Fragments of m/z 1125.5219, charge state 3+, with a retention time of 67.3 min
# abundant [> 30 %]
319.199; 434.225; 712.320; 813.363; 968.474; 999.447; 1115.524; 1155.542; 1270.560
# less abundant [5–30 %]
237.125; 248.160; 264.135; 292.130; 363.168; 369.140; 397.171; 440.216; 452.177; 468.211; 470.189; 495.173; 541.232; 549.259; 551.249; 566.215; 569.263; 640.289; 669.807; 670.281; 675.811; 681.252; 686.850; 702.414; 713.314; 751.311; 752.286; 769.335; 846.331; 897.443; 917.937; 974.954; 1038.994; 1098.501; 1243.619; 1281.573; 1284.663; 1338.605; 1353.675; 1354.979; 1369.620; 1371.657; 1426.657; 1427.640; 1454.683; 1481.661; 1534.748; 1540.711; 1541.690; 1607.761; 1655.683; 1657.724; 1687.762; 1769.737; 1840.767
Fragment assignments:
ion	m/z
y2	248.160
y3	319.199
y4	434.225
y5	549.259
y6	712.320
y7	813.363
y8	999.447
y9	1098.501
y10	1155.542
y11	1270.560
y12	1369.620
y13	1426.657
y14	1540.711
y16	1769.737
y17	1840.767
b5	468.211
b6	569.263
b7	640.289
b8	769.335
b9	897.443
b10	968.474
b11	1115.524
b12	1243.619
b14	1534.748
b17^2	917.937
b18^2	974.954
b24^2	1281.573
b6-H2O	551.249
b8-H2O	751.311
b9-H2O^2	440.216
b13-H2O	1353.675
int QY-CO	264.135
int QY	292.130
int QYA	363.168
int VD(-h2o)AE	397.171
int TYDD	495.173
Likeliest peptide: AVD(-h2o)AETAEKAFKQYANDNGVDGVWTYDDATK
Confidence in the match: weak
Lower-ranked matches: AVDAE(-h2o)TAEKAFKQYANDNGVDGVWTYDDATK (very weak); AVDAET(-h2o)AEKAFKQYANDNGVDGVWTYDDATK (very weak)
The site of the modification is ambiguous.
Source protein: Immunoglobulin G-binding protein G (spg, P06654)
Protein positions: 316-346
Organism: Streptococcus sp.
Neutral mass: 3373.544 Da

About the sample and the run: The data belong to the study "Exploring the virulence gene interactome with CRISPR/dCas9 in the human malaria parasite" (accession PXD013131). The sample analysed here came from Plasmodium falciparum 3D7. Experimental condition: strain: 3D7. Digestion was done with trypsin. Fragmentation was carried out by HCD, with Q Exactive HF-X as the instrument.